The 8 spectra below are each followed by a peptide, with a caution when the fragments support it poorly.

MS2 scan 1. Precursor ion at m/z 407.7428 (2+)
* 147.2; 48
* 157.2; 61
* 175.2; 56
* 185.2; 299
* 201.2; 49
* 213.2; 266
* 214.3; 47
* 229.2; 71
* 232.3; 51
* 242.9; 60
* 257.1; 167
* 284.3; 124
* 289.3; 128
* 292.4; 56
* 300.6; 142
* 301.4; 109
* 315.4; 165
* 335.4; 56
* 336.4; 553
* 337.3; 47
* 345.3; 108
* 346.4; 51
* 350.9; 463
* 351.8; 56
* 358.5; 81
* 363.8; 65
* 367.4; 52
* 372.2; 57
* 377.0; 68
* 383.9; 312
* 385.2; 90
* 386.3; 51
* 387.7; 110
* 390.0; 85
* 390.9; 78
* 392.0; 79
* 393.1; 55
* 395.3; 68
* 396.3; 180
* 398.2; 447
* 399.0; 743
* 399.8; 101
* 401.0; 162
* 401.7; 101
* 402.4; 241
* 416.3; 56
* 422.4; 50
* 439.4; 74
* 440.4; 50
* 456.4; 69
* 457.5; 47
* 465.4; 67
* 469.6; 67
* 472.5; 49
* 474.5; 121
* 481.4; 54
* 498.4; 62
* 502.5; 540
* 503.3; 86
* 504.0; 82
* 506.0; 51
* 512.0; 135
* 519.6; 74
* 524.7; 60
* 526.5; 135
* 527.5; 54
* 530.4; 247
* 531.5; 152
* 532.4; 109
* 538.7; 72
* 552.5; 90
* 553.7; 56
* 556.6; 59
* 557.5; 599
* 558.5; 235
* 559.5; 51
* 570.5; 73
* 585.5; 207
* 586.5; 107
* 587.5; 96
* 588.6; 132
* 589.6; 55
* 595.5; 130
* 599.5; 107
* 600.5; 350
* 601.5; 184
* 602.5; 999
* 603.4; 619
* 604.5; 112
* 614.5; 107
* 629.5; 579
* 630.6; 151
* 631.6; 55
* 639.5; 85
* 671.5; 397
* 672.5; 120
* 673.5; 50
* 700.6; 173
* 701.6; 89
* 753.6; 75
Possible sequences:
1) VLAELGGR (confidence 0.80)
2) IVAELNR (confidence 0.10)
The fragments do not clearly separate these candidates.
Peak assignments for the first candidate:
y6+ 602.5
p-H2O++ 399.0
a2+ 185.2
b2+ 213.2
y4+ 402.4
y6-NH3+ 585.5
b5+ 526.5
y3+ 289.3
b3+ 284.3
y6-NH3+ 13C 586.5
y7++ 358.5
y1+ 175.2
b5+ 13C 527.5
y2+ 232.3

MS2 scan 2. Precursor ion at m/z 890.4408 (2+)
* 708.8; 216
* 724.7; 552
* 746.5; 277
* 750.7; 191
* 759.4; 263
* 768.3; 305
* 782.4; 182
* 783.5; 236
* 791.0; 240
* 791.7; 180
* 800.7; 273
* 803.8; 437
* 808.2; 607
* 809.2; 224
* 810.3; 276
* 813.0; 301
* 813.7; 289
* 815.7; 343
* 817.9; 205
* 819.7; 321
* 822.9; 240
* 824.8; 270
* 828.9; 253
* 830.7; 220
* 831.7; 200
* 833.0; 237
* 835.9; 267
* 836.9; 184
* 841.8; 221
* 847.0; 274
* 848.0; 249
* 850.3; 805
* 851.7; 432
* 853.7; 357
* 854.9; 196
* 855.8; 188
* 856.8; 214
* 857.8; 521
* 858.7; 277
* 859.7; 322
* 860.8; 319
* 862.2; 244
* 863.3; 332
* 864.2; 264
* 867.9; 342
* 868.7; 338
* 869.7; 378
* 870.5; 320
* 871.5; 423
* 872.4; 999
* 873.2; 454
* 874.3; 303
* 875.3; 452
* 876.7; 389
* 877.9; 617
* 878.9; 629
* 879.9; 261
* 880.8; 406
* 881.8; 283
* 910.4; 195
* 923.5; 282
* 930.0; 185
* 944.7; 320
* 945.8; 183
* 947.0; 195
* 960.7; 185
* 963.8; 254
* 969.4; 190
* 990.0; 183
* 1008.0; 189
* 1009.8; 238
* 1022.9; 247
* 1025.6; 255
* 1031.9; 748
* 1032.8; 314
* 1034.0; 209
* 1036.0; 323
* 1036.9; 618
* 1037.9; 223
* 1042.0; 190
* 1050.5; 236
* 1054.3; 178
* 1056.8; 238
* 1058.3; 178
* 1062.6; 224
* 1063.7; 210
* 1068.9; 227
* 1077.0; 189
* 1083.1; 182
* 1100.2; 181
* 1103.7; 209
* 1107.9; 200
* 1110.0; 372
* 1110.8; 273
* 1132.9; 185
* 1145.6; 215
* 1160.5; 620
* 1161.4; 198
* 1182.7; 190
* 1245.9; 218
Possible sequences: no peptide assigned

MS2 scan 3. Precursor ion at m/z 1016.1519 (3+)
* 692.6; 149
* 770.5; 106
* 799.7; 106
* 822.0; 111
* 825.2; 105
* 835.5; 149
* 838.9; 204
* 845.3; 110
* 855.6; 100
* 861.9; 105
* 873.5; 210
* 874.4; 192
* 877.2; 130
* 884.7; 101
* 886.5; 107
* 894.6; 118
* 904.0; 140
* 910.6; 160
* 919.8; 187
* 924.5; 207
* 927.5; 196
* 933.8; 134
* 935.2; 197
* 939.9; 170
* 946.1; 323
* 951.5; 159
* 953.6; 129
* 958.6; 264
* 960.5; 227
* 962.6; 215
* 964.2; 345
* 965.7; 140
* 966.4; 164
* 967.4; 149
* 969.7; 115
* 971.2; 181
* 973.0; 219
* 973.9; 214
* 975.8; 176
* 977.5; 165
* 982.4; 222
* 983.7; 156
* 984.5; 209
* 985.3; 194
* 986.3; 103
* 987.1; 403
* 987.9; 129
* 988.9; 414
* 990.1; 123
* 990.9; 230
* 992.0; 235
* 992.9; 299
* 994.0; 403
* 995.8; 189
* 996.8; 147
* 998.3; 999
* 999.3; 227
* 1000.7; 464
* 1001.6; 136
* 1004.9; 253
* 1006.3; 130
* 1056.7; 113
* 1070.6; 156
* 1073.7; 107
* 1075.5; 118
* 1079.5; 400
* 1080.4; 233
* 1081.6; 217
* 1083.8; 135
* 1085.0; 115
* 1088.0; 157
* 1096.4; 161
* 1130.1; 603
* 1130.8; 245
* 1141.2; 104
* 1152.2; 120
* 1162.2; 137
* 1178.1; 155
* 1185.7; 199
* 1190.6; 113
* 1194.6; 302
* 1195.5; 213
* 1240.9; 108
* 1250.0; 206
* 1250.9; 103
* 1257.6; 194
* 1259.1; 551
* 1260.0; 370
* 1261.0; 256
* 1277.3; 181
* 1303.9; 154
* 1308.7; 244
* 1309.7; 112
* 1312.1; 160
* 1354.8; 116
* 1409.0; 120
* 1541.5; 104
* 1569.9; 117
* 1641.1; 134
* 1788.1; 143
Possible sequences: unknown

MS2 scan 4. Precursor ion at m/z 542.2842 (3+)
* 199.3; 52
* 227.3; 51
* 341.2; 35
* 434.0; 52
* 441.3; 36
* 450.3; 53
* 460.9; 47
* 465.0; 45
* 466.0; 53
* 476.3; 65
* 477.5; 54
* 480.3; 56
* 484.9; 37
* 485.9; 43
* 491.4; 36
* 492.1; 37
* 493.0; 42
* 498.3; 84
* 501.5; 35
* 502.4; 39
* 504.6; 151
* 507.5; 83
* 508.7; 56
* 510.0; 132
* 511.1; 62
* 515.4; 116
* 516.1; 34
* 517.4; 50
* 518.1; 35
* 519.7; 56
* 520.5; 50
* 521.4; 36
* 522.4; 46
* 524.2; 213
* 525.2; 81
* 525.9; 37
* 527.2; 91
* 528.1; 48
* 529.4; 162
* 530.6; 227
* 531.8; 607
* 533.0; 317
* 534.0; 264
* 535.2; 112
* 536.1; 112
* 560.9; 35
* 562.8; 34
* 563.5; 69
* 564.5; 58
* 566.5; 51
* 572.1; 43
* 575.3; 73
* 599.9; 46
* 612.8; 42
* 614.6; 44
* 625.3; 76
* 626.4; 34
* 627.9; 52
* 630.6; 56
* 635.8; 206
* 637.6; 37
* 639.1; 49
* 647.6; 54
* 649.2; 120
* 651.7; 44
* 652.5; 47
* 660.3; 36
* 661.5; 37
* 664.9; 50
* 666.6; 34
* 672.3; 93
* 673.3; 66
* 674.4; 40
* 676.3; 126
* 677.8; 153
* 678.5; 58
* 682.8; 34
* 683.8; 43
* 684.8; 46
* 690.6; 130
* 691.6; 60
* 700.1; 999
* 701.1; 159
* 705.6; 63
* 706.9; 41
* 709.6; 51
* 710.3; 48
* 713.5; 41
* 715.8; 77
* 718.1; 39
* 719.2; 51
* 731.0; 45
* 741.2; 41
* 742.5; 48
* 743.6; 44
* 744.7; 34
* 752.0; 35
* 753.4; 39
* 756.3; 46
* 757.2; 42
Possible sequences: no peptide assigned

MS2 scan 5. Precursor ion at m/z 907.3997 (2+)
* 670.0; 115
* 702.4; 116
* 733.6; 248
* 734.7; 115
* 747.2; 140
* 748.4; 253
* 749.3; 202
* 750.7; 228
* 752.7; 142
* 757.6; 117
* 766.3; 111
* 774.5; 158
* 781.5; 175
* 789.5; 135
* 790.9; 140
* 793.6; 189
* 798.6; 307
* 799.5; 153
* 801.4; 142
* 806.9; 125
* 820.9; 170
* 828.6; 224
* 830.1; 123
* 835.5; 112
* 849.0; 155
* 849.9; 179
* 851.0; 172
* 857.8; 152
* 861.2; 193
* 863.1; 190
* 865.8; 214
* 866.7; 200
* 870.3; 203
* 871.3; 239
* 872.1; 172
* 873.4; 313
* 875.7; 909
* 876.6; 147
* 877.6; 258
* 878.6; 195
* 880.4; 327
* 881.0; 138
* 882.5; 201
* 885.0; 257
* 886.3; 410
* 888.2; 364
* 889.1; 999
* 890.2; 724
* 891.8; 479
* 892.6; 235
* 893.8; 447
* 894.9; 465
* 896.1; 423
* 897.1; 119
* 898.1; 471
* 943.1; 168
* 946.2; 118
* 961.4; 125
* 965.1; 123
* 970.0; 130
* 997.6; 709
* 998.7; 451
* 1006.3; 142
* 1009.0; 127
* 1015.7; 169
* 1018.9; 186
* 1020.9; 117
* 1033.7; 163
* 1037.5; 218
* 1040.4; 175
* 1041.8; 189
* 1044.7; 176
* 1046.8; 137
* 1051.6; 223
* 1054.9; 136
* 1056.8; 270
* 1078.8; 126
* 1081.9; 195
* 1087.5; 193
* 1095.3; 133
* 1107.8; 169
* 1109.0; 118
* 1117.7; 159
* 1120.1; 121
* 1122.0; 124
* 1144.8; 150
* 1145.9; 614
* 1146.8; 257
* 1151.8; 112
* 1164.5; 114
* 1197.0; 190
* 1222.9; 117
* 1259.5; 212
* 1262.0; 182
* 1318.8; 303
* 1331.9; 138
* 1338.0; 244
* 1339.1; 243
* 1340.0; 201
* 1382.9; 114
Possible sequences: unknown

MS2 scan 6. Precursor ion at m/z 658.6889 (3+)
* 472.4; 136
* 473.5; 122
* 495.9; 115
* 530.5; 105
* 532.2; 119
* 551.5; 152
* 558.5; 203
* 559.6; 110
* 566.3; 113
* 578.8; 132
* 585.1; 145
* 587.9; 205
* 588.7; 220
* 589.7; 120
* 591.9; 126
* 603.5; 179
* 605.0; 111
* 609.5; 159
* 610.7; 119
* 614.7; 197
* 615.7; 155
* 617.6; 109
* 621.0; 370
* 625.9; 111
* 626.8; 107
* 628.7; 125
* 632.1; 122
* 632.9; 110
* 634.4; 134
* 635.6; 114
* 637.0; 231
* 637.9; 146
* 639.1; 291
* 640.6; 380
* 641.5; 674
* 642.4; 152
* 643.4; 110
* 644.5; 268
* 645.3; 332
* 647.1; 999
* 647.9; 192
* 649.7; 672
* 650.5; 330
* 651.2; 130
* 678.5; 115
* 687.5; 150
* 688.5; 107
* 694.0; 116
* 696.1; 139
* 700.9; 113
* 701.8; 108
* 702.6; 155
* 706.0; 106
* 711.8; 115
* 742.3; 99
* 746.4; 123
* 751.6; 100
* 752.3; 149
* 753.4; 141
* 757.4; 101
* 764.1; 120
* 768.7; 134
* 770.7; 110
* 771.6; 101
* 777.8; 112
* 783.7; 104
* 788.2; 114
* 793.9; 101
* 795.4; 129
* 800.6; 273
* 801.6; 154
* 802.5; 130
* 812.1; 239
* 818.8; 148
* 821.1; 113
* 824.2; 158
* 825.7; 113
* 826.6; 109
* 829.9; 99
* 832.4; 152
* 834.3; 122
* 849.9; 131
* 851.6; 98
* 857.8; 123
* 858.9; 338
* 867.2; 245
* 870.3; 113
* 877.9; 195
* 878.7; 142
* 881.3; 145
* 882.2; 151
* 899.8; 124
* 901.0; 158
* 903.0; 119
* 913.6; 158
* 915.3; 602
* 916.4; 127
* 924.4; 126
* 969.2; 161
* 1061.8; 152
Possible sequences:
1) IETSTDVLMAILEPVAGSK (confidence 0.30)
Peak assignments:
y8+ 800.6
y6+ or y11++ 558.5
y9+ 913.6
y8+ 13C 801.6
y7+ 687.5
b7+ 746.4

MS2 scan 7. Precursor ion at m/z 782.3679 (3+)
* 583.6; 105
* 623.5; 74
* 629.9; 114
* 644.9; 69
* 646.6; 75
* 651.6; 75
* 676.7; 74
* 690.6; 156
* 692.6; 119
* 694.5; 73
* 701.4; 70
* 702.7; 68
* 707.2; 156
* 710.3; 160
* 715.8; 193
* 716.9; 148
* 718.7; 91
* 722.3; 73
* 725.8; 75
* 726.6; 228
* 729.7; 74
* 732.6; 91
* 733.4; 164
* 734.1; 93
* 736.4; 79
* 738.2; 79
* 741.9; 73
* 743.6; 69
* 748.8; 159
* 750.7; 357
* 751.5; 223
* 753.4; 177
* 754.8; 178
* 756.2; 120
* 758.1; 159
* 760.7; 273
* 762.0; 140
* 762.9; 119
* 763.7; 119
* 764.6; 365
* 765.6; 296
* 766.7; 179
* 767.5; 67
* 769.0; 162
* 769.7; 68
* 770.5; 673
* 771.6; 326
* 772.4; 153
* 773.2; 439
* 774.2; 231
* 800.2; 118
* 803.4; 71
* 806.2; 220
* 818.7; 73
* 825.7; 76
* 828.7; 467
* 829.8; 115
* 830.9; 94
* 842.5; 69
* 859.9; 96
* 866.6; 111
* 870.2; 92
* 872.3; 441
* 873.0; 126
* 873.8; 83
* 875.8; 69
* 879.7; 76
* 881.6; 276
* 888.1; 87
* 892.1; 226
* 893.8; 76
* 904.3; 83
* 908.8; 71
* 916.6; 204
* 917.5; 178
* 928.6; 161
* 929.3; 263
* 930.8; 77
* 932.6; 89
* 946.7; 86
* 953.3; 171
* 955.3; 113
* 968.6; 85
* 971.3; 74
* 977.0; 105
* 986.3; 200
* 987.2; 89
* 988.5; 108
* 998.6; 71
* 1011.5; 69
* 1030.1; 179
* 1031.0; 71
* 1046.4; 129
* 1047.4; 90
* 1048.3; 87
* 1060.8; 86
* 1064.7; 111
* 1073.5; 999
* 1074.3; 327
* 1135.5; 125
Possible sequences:
1) SLSSDLSGGQIHFQEEEDAPAK (confidence 0.55)
Peak assignments:
y20++ 1073.5
y15++ 828.7
y16++ 872.3
y17++ 928.6
b10+ 932.6

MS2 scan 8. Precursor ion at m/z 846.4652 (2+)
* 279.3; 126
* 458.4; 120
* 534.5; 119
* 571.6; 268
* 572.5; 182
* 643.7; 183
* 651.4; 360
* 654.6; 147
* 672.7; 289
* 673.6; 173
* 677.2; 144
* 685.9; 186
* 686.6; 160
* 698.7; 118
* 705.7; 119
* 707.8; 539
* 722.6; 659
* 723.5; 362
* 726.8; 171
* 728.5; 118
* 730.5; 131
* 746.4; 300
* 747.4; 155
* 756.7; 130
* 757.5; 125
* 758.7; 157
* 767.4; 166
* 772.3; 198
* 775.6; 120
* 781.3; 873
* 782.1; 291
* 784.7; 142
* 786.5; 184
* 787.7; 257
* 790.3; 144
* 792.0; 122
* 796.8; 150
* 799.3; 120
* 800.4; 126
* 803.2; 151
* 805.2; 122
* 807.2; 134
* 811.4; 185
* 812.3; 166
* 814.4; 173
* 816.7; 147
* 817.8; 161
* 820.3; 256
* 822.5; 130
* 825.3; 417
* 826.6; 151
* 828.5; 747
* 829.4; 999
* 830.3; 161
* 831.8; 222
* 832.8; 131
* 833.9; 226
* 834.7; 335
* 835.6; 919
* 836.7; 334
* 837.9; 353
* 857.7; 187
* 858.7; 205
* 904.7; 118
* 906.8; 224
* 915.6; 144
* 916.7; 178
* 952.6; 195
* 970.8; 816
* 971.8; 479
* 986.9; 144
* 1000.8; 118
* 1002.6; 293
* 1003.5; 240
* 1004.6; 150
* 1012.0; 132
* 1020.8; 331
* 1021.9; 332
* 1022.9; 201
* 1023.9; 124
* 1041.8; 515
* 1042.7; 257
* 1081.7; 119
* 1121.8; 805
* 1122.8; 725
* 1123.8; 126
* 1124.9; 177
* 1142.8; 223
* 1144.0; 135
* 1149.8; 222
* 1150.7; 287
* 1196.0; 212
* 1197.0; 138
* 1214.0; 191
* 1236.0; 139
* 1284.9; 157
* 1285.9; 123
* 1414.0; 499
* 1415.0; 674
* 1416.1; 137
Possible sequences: unidentified

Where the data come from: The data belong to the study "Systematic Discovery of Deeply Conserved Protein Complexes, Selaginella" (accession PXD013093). The sample comes from Selaginella moellendorffii. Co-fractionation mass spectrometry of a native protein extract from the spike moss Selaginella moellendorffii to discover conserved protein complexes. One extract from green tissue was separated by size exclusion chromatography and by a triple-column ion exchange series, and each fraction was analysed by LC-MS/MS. Digestion protease: trypsin. Acquisition instrument: Orbitrap Fusion Lumos. The fragment scans are low resolution (about ±0.5 m/z).